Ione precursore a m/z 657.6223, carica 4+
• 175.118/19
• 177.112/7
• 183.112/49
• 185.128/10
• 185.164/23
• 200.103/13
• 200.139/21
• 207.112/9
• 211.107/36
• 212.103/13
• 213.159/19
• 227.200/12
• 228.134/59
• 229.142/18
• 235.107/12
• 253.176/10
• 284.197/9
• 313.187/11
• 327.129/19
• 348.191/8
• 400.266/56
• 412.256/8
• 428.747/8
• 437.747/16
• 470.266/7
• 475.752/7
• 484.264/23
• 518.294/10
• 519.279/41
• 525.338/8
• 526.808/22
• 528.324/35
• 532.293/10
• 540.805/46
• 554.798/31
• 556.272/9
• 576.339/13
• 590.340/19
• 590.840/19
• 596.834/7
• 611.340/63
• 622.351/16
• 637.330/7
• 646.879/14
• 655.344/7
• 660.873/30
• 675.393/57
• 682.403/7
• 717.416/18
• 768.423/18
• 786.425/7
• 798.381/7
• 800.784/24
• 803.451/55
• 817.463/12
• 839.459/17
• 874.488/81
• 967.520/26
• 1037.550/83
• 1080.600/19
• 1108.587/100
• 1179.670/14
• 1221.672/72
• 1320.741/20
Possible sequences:
1. LNPNDTKVLAQLVIAYAQFQPKR: 0.99
Mods: none | Molecular formula: C120H195N33O33 | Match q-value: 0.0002 | Precursor neutral mass: 2626.460 Da
Identified fragments: y1 (175.118), y3 (400.266), y4 (528.324), y5 (675.393), y6 (803.451), y7 (874.488), y7^2 (437.747), y8 (1037.550), y8^2 (519.279), y9 (1108.587), y9^2 (554.798), y10 (1221.672), y10^2 (611.340), y11 (1320.741), y11^2 (660.873), y12^2 (717.416), y21^3 (800.784), b2 (228.134), y6-17 (786.425), b2-17 (211.107), a2 (200.139), internal-LA (185.128), internal-VL-28 (185.164), internal-AQ (200.103), internal-AY-28 (207.112), internal-NP (212.103), internal-VL (213.159), internal-AY (235.107), internal-VLA (284.197), internal-LAQ (313.187), internal-PND (327.129), internal-IAY (348.191), internal-VLAQ (412.256), internal-PNDTK (556.272), internal-PNDTKV (655.344)

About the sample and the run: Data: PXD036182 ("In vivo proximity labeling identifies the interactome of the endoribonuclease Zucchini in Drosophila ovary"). The sample was taken from Drosophila melanogaster. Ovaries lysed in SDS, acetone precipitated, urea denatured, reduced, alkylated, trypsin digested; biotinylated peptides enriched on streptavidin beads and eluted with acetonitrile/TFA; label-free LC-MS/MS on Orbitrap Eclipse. The sample: material: ovary; extract: streptavidin-enriched biotinylated peptides. enzyme=trypsin. Acquisition details: instrument Orbitrap Eclipse, fragmentation HCD.